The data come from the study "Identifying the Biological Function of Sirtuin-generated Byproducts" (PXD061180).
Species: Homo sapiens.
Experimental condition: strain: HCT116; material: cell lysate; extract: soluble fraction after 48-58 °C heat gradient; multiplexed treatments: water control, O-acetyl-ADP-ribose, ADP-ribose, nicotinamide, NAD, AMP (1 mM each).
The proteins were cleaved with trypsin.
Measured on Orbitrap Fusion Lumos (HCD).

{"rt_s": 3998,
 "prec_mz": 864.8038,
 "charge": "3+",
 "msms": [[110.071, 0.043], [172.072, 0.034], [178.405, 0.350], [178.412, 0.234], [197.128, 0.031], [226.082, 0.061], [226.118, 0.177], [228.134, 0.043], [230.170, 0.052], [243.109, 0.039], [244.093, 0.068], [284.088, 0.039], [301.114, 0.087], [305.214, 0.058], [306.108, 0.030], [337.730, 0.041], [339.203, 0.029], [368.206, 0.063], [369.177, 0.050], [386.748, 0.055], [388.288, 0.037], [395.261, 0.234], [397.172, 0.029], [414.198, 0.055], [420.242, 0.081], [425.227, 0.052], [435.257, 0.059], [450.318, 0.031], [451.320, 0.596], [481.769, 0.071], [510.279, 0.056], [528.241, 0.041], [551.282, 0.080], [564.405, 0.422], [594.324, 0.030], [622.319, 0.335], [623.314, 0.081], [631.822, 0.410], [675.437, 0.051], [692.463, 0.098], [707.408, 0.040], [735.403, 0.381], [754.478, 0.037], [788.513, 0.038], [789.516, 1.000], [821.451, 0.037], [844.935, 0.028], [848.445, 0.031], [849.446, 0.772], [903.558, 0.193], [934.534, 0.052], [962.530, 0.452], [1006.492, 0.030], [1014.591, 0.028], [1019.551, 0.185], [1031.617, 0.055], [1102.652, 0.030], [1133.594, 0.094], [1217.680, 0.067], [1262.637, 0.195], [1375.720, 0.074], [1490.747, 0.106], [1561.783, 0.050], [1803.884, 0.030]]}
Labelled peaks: [(451.320, "y1"), (564.405, "y2"), (692.463, "y3"), (789.516, "y4"), (395.261, "y4^2+"), (903.558, "y5"), (1031.617, "y6"), (1102.652, "y7"), (1217.680, "y8"), (420.242, "b1"), (551.282, "b2"), (622.319, "b3"), (735.403, "b4"), (849.446, "b5"), (962.530, "b6"), (1019.551, "b7"), (1133.594, "b8"), (1262.637, "b9"), (1375.720, "b10"), (1490.747, "b11"), (1561.783, "b12"), (1803.884, "b14"), (675.437, "y3-NH3"), (386.748, "y4-NH3^2+"), (1014.591, "y6-NH3"), (594.324, "a3"), (707.408, "a4"), (821.451, "a5"), (934.534, "a6"), (172.072, "int(GN)"), (226.082, "int(NE-H2O)"), (226.118, "int(PQ)"), (228.134, "int(LN)"), (243.109, "int(QN)"), (244.093, "int(NE)"), (301.114, "int(GNE)"), (339.203, "int(PQI)"), (414.198, "int(IGNE)"), (305.214, "cleaved tag")]
Candidate sequences:
- (tmtpro)-DMALNIGNEIDAQNPQIK(tmtpro)	0.99
Modifications: a TMTpro tag on the N-terminus and a TMTpro tag on K18; Error: +0.8 ppm; Intensity explained: 77%; Bond coverage: 17 of 17; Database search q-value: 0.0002; Species: Homo sapiens